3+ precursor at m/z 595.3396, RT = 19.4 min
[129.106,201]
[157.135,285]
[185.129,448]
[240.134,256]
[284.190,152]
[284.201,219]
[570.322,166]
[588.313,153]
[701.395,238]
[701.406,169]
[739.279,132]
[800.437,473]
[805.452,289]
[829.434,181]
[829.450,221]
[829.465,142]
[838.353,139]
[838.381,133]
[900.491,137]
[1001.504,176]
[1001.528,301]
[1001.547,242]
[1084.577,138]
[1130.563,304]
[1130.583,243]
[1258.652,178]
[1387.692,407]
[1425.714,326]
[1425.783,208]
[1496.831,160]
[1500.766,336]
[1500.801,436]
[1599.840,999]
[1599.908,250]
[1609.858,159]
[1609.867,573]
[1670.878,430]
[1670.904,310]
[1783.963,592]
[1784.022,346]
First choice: IAVLEKETAQLREQVG
Confidence: 99%
Chemical formula: C77H134N22O26
Theoretical neutral mass: 1782.9840 Da
Error: +7.3 ppm
Share of listed intensity explained: 53%
Bonds covered: 12 of 15
Protein: Tax1-binding protein 1 (TAX1BP1, Q86VP1)
Taxon: Homo sapiens
Order not shown by the fragments: R12-Q14, V15-G16
Assigned peaks: 588.313 [y(5)]; 701.395 [y(6)]; 829.450 [y(7)]; 900.491 [y(8)]; 1001.528 [y(9)]; 1130.583 [y(10)]; 1258.652 [y(11)]; 1387.692 [y(12)]; 1500.801 [y(13)]; 1599.840 [y(14)]; 800.437 [y(14)^2+]; 1670.904 [y(15)]; 185.129 [b(2)]; 284.201 [b(3)]; 1609.867 [b(14)]; 805.452 [b(14)^2+]; 157.135 [a(2)]

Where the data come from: The sample was obtained from Homo sapiens. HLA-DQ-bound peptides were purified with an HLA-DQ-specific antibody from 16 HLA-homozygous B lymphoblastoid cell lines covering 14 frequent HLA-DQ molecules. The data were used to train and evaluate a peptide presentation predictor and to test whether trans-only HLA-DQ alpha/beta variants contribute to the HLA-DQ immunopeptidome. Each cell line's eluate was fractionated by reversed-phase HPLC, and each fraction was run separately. Sample details: run type: fraction series; strain: IHW09084; material: HLA-homozygous B lymphoblastoid cells; medium: RPMI with 15% fetal bovine serum and sodium pyruvate; extract: HLA-DQ-bound peptides (SPVL3 antibody affinity eluate); fraction: RP-HPLC fraction 21. No protease was added before measurement. Which instrument? TripleTOF 5600.